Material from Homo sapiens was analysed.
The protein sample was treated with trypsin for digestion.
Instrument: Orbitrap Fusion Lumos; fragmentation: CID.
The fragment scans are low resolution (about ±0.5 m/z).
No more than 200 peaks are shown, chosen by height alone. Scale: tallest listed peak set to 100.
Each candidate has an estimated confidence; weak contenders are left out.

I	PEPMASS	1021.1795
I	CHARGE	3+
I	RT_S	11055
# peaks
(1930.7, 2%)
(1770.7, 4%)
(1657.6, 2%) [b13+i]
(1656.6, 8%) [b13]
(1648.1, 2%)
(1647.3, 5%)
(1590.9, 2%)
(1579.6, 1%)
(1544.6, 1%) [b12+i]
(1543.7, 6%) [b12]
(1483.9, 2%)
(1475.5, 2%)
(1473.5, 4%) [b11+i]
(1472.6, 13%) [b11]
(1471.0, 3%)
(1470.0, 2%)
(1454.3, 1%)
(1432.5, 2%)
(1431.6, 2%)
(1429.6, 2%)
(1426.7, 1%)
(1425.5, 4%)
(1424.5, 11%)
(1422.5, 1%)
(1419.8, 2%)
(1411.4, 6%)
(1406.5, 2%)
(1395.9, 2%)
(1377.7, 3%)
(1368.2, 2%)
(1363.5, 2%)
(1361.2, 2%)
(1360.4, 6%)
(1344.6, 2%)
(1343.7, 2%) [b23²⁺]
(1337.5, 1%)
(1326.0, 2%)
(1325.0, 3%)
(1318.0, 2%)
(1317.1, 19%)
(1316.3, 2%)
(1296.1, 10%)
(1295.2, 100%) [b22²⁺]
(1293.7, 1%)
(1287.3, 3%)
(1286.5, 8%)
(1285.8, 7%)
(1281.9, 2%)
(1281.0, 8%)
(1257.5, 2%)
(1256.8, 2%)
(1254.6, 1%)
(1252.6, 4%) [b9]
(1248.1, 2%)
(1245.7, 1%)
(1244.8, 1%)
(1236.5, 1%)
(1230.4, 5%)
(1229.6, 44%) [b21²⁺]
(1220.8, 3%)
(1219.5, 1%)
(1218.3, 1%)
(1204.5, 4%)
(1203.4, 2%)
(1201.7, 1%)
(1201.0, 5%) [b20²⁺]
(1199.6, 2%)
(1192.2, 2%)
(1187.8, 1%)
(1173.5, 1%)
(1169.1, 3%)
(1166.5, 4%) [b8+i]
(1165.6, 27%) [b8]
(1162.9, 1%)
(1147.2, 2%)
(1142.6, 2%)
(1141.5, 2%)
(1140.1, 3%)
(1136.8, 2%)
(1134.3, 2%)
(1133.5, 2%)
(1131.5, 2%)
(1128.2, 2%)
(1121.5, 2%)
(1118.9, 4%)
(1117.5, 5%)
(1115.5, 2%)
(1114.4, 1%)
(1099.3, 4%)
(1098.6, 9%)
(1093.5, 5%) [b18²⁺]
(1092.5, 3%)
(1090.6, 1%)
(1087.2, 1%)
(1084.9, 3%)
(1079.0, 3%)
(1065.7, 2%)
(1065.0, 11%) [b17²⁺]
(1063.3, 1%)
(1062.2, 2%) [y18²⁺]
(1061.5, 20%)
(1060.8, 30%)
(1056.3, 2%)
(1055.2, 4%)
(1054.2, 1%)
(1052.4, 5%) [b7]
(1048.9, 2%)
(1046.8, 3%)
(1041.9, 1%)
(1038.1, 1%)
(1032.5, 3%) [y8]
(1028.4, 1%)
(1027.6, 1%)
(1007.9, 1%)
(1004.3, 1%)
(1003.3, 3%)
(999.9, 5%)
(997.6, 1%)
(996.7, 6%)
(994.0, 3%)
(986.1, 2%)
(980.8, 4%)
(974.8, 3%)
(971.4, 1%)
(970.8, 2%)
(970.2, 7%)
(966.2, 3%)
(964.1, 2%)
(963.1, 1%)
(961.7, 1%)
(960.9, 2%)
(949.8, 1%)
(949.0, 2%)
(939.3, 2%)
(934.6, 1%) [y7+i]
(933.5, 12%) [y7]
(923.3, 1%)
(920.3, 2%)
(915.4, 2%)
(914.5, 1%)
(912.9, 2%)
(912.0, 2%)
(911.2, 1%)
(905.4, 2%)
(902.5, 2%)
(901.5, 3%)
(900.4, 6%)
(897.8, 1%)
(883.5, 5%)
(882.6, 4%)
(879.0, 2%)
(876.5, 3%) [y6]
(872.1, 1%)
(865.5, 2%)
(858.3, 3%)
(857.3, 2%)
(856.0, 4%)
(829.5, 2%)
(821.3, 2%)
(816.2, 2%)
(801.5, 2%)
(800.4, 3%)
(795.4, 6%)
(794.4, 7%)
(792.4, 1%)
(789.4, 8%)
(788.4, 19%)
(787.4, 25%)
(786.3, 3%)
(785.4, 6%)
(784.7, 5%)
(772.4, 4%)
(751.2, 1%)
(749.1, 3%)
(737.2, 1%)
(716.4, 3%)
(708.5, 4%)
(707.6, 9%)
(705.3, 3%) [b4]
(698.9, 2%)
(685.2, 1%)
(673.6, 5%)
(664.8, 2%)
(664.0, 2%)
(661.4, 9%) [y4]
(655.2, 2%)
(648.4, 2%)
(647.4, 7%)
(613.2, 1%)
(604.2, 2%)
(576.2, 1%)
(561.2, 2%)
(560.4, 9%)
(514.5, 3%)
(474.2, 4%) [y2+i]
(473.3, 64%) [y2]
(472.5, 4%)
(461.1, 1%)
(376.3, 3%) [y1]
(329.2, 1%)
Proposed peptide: [TMT6plex]-SQMESM[Oxidation]LISGYALNC[Carbamidomethyl]VVGSQGMPK[TMT6plex]
Assignment confidence: highly likely
Could also be: [TMT6plex]-SQM[Oxidation]ESMLISGYALNC[Carbamidomethyl]VVGSQGMPK[TMT6plex] [less likely]
These differ only in where the modification sits.
Modified residues: a TMT 6/10/11-plex tag on the N-terminus, oxidation on M6, carbamidomethylation on C15 and a TMT 6/10/11-plex tag on K24; Precursor error: +0.3 ppm; Bonds covered: 15 of 23; Species: Homo sapiens